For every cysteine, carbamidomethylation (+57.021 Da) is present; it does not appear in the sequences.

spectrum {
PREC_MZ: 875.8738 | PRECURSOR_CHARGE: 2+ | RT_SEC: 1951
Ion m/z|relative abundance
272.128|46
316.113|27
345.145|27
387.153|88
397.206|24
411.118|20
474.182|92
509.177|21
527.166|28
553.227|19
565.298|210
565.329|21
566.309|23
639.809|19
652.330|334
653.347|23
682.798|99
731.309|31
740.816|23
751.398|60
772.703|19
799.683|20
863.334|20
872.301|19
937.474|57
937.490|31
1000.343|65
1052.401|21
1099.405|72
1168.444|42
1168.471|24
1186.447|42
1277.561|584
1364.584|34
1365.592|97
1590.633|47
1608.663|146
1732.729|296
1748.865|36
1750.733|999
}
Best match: AAEDSPY[Phospho]WVSPAYSK, 99%
Mods: phosphorylation on Y7
Formula: C77H108N17O28P
Monoisotopic mass: 1749.7287 Da
Share of listed intensity explained: 81%
Bond coverage: 9 of 14
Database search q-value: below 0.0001
Ion assignments:
| m/z | ion |
|---|---|
| 397.206 | y_3 |
| 565.298 | y_5 |
| 652.330 | y_6 |
| 751.398 | y_7 |
| 937.474 | y_8 |
| 1277.561 | y_10 |
| 1364.584 | y_11 |
| 682.798 | y_11^2 |
| 1608.663 | y_13 |
| 272.128 | b_3 |
| 387.153 | b_4 |
| 474.182 | b_5 |
| 1000.343 | b_8 |
| 1099.405 | b_9 |
| 1186.447 | b_10 |
| 731.309 | y_12-H2O^2 |
| 1590.633 | y_13-H2O |
| 553.227 | b_6-H2O |
| 1168.444 | b_10-H2O |
| 1750.733 | precursor |
| 316.113 | internal AED |
| 527.166 | internal PY[Phospho]W |

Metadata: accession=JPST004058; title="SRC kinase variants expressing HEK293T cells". Sample: Homo sapiens. The enzyme used for digestion was trypsin.